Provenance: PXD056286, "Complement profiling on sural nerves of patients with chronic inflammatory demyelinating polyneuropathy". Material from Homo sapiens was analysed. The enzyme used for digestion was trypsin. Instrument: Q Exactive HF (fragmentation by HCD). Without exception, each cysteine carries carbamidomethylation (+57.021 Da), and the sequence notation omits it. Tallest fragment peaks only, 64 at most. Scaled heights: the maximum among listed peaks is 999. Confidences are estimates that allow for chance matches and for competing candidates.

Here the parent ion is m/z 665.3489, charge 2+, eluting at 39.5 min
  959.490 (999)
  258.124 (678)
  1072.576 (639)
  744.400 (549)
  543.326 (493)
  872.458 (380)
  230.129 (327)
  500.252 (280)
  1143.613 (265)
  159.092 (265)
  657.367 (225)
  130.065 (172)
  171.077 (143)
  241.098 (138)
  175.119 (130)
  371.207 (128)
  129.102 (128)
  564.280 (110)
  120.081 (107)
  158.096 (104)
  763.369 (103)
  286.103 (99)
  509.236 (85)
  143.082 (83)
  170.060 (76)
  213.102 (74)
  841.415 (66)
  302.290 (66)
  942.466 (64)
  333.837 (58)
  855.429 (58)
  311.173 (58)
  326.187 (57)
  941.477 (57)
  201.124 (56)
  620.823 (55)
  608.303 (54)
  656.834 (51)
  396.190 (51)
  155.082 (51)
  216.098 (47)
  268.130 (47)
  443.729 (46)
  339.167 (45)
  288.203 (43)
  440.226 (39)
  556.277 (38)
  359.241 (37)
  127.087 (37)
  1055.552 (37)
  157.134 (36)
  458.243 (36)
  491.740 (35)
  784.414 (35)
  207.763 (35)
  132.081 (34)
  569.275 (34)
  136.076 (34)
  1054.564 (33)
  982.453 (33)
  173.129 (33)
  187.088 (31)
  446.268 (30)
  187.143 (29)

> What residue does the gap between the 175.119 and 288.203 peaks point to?
The step is 113.084; leucine or isoleucine (L/I) has residue mass 113.084 and matches it.

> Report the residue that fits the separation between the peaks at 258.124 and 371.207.
That is a gap of 113.083, so it matches leucine or isoleucine (L/I) (residue mass 113.084).

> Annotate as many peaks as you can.
175.119,y1 +R
288.203,y2 +L
359.241,y3 +A
446.268,y4 +S
543.326,y5 +P
657.367,y6 +N
744.400,y7 +S
872.458,y8 +Q
959.490,y9 +S
1072.576,y10 +L
1143.613,y11 +A
258.124,b2 +WA
371.207,b3 +L
458.243,b4 +S
855.429,y8-NH3
941.477,y9-H2O
942.466,y9-NH3
1054.564,y10-H2O
1055.552,y10-NH3
440.226,b4-H2O
569.275,b5-NH3
230.129,a2
656.834,precursor-NH3++
173.129,int. LS-CO
201.124,int. LS
216.098,int. SQ
159.092,imm(W)

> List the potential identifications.
WALSQSNPSALR
Probability correct: 99%
Lower-ranked matches: n/a

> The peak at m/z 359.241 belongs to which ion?
m/z 359.241 is assigned as y3, that is, the last 3 residues (ALR), charge 1+.

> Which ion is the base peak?
The signal at m/z 959.490 corresponds to y9, namely the last 9 residues (SQSNPSALR), charge 1+.

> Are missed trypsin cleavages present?
None present.

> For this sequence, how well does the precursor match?
Calculated m/z 665.3491 implies an error of -0.3 ppm.